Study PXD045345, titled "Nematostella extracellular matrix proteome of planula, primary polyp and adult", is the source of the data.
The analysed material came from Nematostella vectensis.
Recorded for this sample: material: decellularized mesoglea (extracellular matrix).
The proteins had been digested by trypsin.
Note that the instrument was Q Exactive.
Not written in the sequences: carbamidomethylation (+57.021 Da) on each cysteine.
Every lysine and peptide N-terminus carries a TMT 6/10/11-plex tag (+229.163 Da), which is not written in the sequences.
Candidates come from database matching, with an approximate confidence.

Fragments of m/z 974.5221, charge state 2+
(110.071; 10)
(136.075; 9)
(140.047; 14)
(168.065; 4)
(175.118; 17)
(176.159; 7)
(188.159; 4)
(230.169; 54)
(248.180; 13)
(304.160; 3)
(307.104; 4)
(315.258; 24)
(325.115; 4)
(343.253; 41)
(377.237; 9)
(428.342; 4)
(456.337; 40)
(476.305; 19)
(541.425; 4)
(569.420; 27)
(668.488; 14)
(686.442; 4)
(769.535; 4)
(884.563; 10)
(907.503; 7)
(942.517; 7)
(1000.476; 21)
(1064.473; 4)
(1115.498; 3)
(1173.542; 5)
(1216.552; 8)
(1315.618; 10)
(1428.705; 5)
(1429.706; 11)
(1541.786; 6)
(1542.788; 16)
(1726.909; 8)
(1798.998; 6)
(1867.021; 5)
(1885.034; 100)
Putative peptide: ILIVTDGQSNINM(ox)ER (0.99)
Modified residues: oxidation on M13
Formula: C79[13C]4H143N22[15N]O28S
Theoretical neutral mass: 1947.0298 Da
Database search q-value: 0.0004
Taxon: Nematostella vectensis
Residues the ladder does not order: G7-M13
Fragment assignments: 230.169 = tag ion, 343.253 = b1, 456.337 = b2, 569.420 = b3, 315.258 = a1, 1000.476 = y9-CH4SO, 175.118 = y1, 668.488 = b4, 884.563 = b6, 1315.618 = y12-CH4SO, 1216.552 = y11-CH4SO, 942.517 = parent-CH4SO²⁺, 1541.786 = y14-CH4SO, 1428.705 = y13-CH4SO, 1064.473 = y9, 541.425 = a3, 769.535 = b5, 428.342 = a2, 304.160 = y2, 1115.498 = y10-CH4SO